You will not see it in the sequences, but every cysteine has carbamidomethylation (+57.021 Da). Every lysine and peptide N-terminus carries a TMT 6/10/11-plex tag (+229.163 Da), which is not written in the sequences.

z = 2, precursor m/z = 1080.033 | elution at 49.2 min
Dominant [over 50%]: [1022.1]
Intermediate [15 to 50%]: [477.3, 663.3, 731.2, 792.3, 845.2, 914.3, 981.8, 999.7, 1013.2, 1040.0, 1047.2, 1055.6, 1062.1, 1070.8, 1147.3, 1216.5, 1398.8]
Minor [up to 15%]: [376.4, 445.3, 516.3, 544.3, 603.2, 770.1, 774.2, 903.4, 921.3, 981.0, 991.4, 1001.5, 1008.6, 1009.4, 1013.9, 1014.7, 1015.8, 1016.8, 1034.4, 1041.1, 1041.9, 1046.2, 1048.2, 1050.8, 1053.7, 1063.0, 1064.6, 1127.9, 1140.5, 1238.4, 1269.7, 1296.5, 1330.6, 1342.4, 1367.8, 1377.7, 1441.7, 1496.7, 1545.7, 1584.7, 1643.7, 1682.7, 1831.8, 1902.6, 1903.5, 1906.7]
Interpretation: NTASQNS(+79.97)ILEEGETK
Confidence: 0.99
Could also be: none
Bonds covered: 12 of 14; Residues whose order the peaks leave open: N1-T2, G12-E13
Peak assignments: 376.4 [y_1], 445.3 [b_2], 477.3 [y_2], 516.3 [b_3], 603.2 [b_4], 663.3 [y_4], 731.2 [b_5], 774.2 [y_5-H2O], 792.3 [y_5], 845.2 [b_6], 903.4 [y_6-H2O], 914.3 [b_7-H3PO4], 921.3 [y_6], 1034.4 [y_7], 1070.8 [precursor-H2O++], 1140.5 [b_9-H3PO4], 1147.3 [y_8], 1216.5 [y_9-H3PO4], 1238.4 [b_9], 1269.7 [b_10-H3PO4], 1296.5 [y_9-H2O], 1330.6 [y_10-H3PO4], 1367.8 [b_10], 1398.8 [b_11-H3PO4], 1496.7 [b_11], 1545.7 [y_12-H3PO4], 1584.7 [b_13-H3PO4], 1643.7 [y_12], 1682.7 [b_13]

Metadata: This sample is of Homo sapiens origin. Protease for the digest: trypsin. Spectra from Orbitrap Fusion Lumos, fragmentation method CID. Expect fragment mass errors of up to 0.5 m/z.